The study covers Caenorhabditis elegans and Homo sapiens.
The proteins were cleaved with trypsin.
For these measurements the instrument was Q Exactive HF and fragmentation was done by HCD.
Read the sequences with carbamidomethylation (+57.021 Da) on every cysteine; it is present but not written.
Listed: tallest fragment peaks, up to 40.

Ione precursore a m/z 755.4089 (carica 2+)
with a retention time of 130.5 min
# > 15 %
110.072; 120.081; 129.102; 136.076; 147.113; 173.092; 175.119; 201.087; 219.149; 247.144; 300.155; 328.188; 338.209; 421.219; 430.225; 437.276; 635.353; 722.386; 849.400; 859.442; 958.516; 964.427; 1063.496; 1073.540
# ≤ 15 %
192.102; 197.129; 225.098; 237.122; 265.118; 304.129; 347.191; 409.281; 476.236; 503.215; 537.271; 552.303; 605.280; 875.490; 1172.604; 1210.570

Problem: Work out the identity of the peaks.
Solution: 175.12 -> y1 | 635.35 -> y5 | 722.39 -> y6 | 859.44 -> y7 | 430.23 -> y7 2+ | 958.52 -> y8 | 1073.54 -> y9 | 537.27 -> y9 2+ | 1172.60 -> y10 | 338.21 -> b3 | 437.28 -> b4 | 552.30 -> b5 | 421.22 -> y7-H2O 2+ | 197.13 -> a2 | 409.28 -> a4 | 225.10 -> int(HS) | 328.19 -> int(LVD) | 110.07 -> imm. H | 136.08 -> imm. Y

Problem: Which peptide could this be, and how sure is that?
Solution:
- [-17.0265]-QILVDVHSPSIYR 0.99
Probable second peptide in the scan: AEVFVDPFEEAEK [z=2] - 147.11 -> y1 | 201.09 -> b2 | 300.16 -> b3 | 347.19 -> y3 | 476.24 -> y4 | 605.28 -> y5 | 849.40 -> y7 | 964.43 -> y8 | 1063.50 -> y9 | 1210.57 -> y10